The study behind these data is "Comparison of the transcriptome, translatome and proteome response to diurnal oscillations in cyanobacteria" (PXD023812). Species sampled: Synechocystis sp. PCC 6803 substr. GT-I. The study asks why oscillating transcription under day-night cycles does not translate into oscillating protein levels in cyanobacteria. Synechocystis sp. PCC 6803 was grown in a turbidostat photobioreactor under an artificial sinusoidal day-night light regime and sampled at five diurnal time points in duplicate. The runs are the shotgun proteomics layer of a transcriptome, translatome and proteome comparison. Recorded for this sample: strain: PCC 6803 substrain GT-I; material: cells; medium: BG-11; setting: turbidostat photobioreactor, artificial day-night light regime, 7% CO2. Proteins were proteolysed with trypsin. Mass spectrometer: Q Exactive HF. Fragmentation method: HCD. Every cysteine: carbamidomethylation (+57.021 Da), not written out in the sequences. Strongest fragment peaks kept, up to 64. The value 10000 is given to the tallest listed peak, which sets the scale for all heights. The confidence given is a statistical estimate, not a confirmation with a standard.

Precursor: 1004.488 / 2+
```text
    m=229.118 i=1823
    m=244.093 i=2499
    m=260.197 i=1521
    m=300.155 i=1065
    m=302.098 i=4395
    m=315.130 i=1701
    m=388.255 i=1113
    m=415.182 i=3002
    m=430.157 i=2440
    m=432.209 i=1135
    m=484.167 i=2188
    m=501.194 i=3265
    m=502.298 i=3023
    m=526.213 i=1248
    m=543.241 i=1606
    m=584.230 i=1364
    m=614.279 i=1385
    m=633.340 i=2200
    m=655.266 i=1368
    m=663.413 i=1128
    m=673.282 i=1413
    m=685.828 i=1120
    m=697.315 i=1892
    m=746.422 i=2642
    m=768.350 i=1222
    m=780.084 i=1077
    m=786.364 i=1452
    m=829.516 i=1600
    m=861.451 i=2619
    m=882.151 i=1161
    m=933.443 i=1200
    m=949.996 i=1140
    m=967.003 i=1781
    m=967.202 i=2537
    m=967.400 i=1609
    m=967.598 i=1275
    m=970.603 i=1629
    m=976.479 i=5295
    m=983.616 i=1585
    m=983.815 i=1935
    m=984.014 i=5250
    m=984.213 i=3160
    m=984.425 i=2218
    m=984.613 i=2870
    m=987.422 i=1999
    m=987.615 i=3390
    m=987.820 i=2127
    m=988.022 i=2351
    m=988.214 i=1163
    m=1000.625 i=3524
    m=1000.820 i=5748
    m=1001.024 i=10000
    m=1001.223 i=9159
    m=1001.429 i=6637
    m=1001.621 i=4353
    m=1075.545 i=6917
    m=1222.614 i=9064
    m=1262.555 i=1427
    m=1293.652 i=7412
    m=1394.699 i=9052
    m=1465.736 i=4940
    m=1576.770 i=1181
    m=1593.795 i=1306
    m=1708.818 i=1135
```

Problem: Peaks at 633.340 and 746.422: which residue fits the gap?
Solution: Spacing 113.082 -> leucine or isoleucine (L/I), residue mass 113.084.

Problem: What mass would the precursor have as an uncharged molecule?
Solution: It is 2006.961 Da, since (m/z − 1.00728) × 2 gives that value.

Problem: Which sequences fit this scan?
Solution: IN(+0.98)ADQATAFVDDLMNQIK (near certain, 98%)

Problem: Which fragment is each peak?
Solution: 229.118 = b2; 244.093 = int DQ; 260.197 = y2; 300.155 = b3; 302.098 = int N(+0.98)AD; 315.130 = int ADQ; 388.255 = y3; 415.182 = b4; 430.157 = int N(+0.98)ADQ; 502.298 = y4; 526.213 = b5-17; 543.241 = b5; 614.279 = b6; 633.340 = y5; 697.315 = b7-18; 746.422 = y6; 768.350 = b8-18; 786.364 = b8; 861.451 = y7; 976.479 = y8; 1075.545 = y9; 1222.614 = y10; 1262.555 = b12; 1293.652 = y11; 1394.699 = y12; 1465.736 = y13; 1576.770 = y14-17; 1593.795 = y14; 1708.818 = y15

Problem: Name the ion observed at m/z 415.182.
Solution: The ion observed at m/z 415.182 is b4. It represents the first 4 residues (INAD), charge 1+.

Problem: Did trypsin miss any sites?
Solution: None.